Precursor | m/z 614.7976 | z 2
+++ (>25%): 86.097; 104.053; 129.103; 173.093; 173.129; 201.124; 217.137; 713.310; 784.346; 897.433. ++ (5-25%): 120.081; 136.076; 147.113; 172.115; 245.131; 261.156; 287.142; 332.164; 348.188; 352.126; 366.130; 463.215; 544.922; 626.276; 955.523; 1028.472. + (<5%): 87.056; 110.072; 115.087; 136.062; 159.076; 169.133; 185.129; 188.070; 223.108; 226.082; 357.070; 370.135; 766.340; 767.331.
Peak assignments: 147.113 [y(1)] | 261.156 [y(2)] | 348.188 [y(3)] | 463.215 [y(4)] | 626.276 [y(5)] | 713.310 [y(6)] | 784.346 [y(7)] | 897.433 [y(8)] | 1028.472 [y(9)] | 201.124 [b(2)] | 332.164 [b(3)] | 129.103 [y(1)-H2O] | 766.340 [y(7)-H2O] | 173.129 [a(2)] | 159.076 [AS internal] | 185.129 [IA internal] | 217.137 [LM-CO internal] | 245.131 [LM internal] | 366.130 [SYD internal] | 86.097 [Imm-L/I] | 87.056 [Imm-N] | 104.053 [Imm-M] | 136.076 [Imm-Y]
Sequences that fit:
* SLMIASYDSNK 0.99
PTMs: none
Theoretical neutral mass: 1227.5805 Da
Mass error: +0.1 ppm
Cleavages seen: 9 of 10
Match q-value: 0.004
From protein: Uncharacterized protein C17orf78 homolog (Gm11437, Q5QR91)
Taxon: Mus musculus
Peptide ends: one end was not made by the enzyme
Residues the ladder does not order: S1-L2

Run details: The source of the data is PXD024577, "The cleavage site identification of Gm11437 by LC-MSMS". Sample organism: Mus musculus. The sample: strain: Sf9 cells; material: purified protein from culture medium (gel band); genotype: expression of mouse Gm11437-FLAG-His; extract: in-gel digestion. The sample was digested using chymotrypsin. The spectra were recorded on Q Exactive.